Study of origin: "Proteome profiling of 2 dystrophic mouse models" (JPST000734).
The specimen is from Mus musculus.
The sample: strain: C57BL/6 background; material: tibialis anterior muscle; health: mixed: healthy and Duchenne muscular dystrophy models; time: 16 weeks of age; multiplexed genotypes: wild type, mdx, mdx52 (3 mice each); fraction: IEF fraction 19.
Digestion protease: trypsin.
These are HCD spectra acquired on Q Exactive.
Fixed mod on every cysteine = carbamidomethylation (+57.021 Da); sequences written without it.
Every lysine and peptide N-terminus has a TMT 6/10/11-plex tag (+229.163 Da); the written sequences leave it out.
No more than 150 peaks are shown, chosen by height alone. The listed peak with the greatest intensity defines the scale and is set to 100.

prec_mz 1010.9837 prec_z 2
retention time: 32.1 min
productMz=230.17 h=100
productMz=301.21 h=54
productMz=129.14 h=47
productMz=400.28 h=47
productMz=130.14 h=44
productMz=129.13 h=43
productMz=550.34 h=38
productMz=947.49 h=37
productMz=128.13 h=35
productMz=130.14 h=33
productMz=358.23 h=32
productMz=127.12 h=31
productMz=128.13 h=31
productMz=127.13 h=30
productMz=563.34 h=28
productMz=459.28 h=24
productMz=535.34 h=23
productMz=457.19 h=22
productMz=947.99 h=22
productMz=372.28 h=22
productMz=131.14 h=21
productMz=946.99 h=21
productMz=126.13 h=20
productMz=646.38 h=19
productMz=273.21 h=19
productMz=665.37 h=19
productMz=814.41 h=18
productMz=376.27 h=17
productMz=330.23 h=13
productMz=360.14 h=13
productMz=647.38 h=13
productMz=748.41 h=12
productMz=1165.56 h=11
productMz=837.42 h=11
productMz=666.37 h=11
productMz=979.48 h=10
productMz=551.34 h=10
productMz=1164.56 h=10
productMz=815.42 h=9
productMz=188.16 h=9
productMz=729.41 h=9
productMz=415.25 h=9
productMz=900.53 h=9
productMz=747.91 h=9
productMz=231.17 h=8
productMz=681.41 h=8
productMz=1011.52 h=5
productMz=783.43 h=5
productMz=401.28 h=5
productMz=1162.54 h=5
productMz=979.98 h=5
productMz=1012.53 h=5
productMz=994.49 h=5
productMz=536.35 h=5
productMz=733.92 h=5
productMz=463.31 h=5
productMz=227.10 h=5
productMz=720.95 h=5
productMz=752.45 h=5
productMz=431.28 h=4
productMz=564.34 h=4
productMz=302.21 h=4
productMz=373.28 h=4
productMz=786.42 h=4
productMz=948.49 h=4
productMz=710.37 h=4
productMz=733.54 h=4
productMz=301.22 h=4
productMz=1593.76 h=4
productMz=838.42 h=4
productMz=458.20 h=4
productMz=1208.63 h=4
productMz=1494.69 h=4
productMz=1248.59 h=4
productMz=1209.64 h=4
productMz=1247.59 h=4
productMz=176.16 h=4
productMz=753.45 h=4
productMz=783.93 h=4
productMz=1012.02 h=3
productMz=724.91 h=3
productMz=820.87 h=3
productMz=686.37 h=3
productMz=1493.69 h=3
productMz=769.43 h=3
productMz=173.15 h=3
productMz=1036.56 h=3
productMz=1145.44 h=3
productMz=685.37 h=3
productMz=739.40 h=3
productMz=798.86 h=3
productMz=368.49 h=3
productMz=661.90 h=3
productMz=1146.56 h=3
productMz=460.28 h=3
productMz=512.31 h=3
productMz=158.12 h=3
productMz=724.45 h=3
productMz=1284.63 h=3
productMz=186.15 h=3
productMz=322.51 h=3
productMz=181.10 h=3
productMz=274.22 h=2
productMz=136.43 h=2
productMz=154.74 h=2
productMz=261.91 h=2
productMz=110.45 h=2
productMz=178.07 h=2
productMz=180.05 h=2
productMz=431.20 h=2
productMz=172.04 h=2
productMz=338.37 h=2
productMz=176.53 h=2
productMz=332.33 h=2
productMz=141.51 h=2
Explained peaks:
tag ion	230.17
b1	301.21
reporter	129.14
b2	400.28
reporter	130.14
reporter	129.13
y3	550.34
reporter	128.13
reporter	130.14
reporter	127.12
reporter	128.13
reporter	127.13
b3	563.34
a3	535.34
a2	372.28
reporter	131.14
reporter	126.13
b4-CH4SO	646.38
a1	273.21
y4	665.37
y1	376.27
b4-CH4SO M+1	647.38
y9 M+1	1165.56
y6	837.42
y4 M+1	666.37
y3 M+1	551.34
y9	1164.56
tag ion M+1	231.17
b2 M+1	401.28
a3 M+1	536.35
y2	463.31
b3 M+1	564.34
b1 M+1	302.21
a2 M+1	373.28
b4	710.37
y6 M+1	838.42
y10-CH4SO M+1	1248.59
y10-CH4SO	1247.59
a1 M+1	274.22
Top hit: AVYM[+15.9949]M[+15.9949]PTEGDDSSK
P(correct): 0.99
Modified residues: oxidation on M4 and oxidation on M5; Monoisotopic mass: 2019.9535 Da; Precursor mass error: -0.3 ppm; Explained intensity: 63%; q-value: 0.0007; Neutral mass: 2019.953 Da